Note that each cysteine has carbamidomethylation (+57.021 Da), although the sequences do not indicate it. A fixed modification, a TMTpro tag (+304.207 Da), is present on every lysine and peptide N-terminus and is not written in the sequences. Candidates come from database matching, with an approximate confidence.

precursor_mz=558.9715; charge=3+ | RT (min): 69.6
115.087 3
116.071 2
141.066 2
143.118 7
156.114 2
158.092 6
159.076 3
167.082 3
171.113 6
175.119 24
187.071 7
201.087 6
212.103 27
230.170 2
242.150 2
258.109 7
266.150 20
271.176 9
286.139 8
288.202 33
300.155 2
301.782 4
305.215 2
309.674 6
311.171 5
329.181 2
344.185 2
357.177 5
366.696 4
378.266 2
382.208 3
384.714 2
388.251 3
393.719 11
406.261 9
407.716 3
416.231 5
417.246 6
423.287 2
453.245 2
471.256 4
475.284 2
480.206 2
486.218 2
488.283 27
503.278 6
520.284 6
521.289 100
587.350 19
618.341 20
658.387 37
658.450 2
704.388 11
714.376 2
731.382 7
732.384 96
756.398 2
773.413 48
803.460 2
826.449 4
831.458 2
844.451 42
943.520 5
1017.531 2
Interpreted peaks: 175.119 (y1 +R); 288.202 (y2 +L); 417.246 (y3 +E); 488.283 (y4 +A); 587.350 (y5 +V); 658.387 (y6 +A); 773.413 (y7 +D); 844.451 (y8 +A); 943.520 (y9 +V); 406.261 (b1 +T); 521.289 (b2 +D); 618.341 (b3 +P); 732.384 (b4 +N); 831.458 (b5 +V); 158.092 (y1-NH3); 271.176 (y2-NH3); 471.256 (y4-NH3); 520.284 (y10-H2O^2); 503.278 (b2-H2O); 714.376 (b4-H2O); 378.266 (a1); 704.388 (a4); 803.460 (a5); 143.118 (internal VA-CO); 159.076 (internal AD-CO); 171.113 (internal VA); 187.071 (internal AD); 201.087 (internal AE); 212.103 (internal PN); 242.150 (internal AVA); 258.109 (internal ADA); 286.139 (internal VAD); 300.155 (internal VAE); 311.171 (internal PNV); 357.177 (internal VADA); 382.208 (internal PNVA); 305.215 (intact tag)
Peptide matches:
1. TDPNVADAVAELR	0.99
Modified residues: only the fixed ones; Formula: C65[13C]7H120N18[15N]2O25; Calculated mass: 1673.8909 Da; Mass error: +1.1 ppm; Explained intensity: 86%; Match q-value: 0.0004; Measured neutral mass: 1673.893 Da; Order not fixed by the main ion series: none

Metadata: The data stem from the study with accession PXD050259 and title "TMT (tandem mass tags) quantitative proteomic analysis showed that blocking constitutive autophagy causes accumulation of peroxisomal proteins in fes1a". The sample was obtained from Arabidopsis thaliana. Sample details: material: seedlings; medium: MS solid medium. The digesting enzyme was trypsin. Instrument used: Q Exactive HF. Fragmentation used: HCD.